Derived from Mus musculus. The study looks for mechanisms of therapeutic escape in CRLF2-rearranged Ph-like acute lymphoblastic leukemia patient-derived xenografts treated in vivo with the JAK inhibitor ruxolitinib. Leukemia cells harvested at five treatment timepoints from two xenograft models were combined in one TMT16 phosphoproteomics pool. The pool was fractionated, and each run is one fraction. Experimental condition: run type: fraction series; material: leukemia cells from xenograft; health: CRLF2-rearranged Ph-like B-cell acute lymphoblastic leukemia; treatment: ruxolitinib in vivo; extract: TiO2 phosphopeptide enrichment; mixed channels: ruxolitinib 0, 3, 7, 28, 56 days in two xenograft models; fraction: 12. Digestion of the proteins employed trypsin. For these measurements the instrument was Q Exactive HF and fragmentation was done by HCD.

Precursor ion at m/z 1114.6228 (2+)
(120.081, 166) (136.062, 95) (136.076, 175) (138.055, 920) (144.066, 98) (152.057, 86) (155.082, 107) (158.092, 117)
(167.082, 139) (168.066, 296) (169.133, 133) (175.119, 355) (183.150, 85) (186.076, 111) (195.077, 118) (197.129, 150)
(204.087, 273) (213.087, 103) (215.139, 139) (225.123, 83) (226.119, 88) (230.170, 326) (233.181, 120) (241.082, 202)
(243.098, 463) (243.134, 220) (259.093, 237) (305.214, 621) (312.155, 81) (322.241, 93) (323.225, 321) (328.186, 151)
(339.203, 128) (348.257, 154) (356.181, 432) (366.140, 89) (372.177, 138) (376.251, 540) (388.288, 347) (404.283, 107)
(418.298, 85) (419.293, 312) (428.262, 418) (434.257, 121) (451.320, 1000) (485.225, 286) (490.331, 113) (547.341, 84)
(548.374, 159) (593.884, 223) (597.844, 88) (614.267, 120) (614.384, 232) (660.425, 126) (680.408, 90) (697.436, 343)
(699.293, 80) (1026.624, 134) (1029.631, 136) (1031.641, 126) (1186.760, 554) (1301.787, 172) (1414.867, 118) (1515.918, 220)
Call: [+42.0106]-AELEEVTLDGK[+304.2071]PLQALR
Est. probability: 90%
Modified residues: acetylation on the N-terminus and a TMTpro tag on K11
Calculated monoisotopic mass: 2227.2385 Da
Mass error: -3.3 ppm
Share of listed intensity explained: 32%
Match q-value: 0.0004
Precursor neutral mass: 2227.231 Da
Fragment annotation: y1-NH3 158.092 | y1 175.119 | b2 243.098 | whole tag 305.214 | a3 328.186 | int(PLQ) 339.203 | b3 356.181 | int(ELE) 372.177 | b4 485.225 | y8 2+ 593.884 | b5 614.267 | y6-NH3 680.408 | y6 697.436 | y8 1186.760 | y9 1301.787 | y10 1414.867 | y11 1515.918